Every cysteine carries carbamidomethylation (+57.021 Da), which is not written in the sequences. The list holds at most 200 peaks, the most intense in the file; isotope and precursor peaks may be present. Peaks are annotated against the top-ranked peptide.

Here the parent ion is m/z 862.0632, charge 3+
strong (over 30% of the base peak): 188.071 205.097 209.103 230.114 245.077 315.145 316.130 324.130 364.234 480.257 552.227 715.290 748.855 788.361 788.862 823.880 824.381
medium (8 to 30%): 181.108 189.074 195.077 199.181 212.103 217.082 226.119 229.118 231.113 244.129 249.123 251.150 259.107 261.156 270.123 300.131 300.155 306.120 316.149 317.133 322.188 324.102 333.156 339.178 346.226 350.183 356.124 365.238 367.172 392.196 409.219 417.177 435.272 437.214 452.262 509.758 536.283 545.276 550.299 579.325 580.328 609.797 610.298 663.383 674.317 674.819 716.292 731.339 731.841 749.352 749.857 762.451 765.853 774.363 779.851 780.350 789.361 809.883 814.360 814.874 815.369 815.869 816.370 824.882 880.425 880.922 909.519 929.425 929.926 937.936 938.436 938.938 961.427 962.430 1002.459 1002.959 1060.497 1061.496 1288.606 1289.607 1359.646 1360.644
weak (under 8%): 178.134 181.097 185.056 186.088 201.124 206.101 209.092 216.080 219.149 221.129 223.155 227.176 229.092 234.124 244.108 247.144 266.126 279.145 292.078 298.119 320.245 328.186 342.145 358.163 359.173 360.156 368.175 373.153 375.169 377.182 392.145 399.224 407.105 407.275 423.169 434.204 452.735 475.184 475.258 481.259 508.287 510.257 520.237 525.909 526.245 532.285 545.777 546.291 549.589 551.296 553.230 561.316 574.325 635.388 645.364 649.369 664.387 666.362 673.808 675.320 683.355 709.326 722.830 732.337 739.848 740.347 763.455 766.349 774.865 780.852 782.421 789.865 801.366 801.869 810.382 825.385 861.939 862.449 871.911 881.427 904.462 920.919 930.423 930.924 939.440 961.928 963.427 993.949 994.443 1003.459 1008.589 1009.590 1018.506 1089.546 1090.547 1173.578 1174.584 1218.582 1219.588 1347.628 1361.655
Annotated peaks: 205.10 [y1]; 333.16 [y2]; 434.20 [y3]; 230.11 [b3]; 367.17 [b4]; 480.26 [b5]; 579.33 [b6]; 666.36 [b7]; 904.46 [b9]; 452.74 [b9++]; 1018.51 [b10]; 509.76 [b10++]; 1089.55 [b11]; 545.28 [b11++]; 1218.58 [b12]; 609.80 [b12++]; 1347.63 [b13]; 674.32 [b13++]; 731.34 [b14++]; 788.36 [b15++]; 823.88 [b16++]; 880.43 [b17++]; 937.94 [b18++]; 1002.46 [b19++]; 315.15 [y2-H2O]; 316.13 [y2-NH3]; 417.18 [y3-NH3]; 212.10 [b3-H2O]; 561.32 [b6-H2O]; 722.83 [b14-NH3++]; 779.85 [b15-NH3++]; 814.87 [b16-H2O++]; 815.37 [b16-NH3++]; 871.91 [b17-NH3++]; 929.43 [b18-NH3++]; 993.95 [b19-NH3++]; 339.18 [a4]; 452.26 [a5]; 266.13 [internal GAH]; 300.13 [internal NNA]; 300.16 [internal ALD]; 322.19 [internal AHL]; 358.16 [internal LDE]; 359.17 [internal FTQ-H2O]; 377.18 [internal FTQ]; 392.15 [internal DEF]; 206.10 [y1 iso1]; 316.15 [y2-H2O iso1]; 317.13 [y2-NH3 iso1]; 368.18 [b4 iso1]; 481.26 [b5 iso1]; 510.26 [b10++ iso1]; 545.78 [b11++ iso1]; 580.33 [b6 iso1]; 610.30 [b12++ iso1]; 674.82 [b13++ iso1]; 675.32 [b13++ iso2]; 731.84 [b14++ iso1]; 732.34 [b14++ iso2]; 780.35 [b15-NH3++ iso1]; 780.85 [b15-NH3++ iso2]; 788.86 [b15++ iso1]; 789.36 [b15++ iso2]; 789.87 [b15++ iso3]; 815.87 [b16-NH3++ iso1]; 816.37 [b16-NH3++ iso2]; 824.38 [b16++ iso1]; 824.88 [b16++ iso2]; 825.39 [b16++ iso3]; 880.92 [b17++ iso1]; 881.43 [b17++ iso2]; 929.93 [b18-NH3++ iso1]; 930.42 [b18-NH3++ iso2]; 930.92 [b18-NH3++ iso3]; 938.44 [b18++ iso1]; 938.94 [b18++ iso2]; 939.44 [b18++ iso3]; 994.44 [b19-NH3++ iso1]; 1002.96 [b19++ iso1]; 1003.46 [b19++ iso2]; 1090.55 [b11 iso1]; 1219.59 [b12 iso1]
Ranking:
* TGAHLVSTHNAEENNALDEFTQW	99%
Modifications: none
Intensity explained: 47%
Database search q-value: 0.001
Neutral mass: 2583.168 Da
Stretches of unproven order: T1-A3, T8-H9

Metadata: Experimental condition: organism: Vibrio anguillarum. Enzyme used for proteolysis: trypsin. Recorded with HCD fragmentation (instrument: Q Exactive).